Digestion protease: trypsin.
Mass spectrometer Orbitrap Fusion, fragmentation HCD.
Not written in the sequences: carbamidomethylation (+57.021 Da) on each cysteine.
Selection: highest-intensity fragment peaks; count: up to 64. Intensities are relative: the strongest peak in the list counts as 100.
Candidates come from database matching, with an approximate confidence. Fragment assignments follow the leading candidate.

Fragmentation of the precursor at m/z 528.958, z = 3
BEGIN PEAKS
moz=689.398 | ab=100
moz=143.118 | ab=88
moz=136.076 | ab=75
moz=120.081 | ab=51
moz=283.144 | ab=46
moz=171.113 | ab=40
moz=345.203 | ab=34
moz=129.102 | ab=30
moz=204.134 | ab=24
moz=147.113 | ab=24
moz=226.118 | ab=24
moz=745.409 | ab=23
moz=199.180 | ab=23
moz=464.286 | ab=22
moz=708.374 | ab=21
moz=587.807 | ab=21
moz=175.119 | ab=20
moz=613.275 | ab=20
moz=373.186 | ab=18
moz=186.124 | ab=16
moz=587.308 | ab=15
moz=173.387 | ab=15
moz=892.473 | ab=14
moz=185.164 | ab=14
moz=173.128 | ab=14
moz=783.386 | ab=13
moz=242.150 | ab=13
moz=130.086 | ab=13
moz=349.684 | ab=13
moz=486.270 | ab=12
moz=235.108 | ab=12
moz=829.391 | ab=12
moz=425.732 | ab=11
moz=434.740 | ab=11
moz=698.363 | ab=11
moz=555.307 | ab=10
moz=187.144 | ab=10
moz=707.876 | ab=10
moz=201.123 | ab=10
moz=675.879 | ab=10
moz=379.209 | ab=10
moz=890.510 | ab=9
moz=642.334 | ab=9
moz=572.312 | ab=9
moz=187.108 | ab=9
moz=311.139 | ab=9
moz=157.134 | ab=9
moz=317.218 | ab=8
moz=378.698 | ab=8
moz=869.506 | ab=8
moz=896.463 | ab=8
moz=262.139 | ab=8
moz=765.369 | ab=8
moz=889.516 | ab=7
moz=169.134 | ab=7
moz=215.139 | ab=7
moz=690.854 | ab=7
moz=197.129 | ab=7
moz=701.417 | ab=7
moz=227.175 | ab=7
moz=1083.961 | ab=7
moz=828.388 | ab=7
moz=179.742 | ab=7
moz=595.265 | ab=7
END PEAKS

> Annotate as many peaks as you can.
y1: 147.113
y2: 204.134
y3: 317.218
y4: 464.286
y6: 689.398
y6++: 345.203
y8: 889.516
y10++: 587.308
y12++: 707.876
b2: 171.113
b7: 783.386
b8: 896.463
y1-H2O: 129.102
y1-NH3: 130.086
y2-H2O: 186.124
y2-NH3: 187.108
y10-CH4SO++: 555.307
y11-H2O++: 642.334
y12-CH4SO++: 675.879
b7-H2O: 765.369
a2: 143.118
internal-SI-CO: 173.128
internal-SI: 201.123
internal-PQ: 226.118
internal-LQ: 242.150
internal-PQF: 373.186
internal-LQH: 379.209
internal-IPQF: 486.270
immonium F: 120.081
y10++ iso1: 587.807

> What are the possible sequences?
AVLQHM[Oxidation]SIPQFLGK (fairly high, 95%)

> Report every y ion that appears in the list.
y1, y2, y3, y4, y6, y8, y10 and y12.

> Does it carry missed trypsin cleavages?
None were missed.

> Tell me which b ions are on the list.
b2, b7 and b8.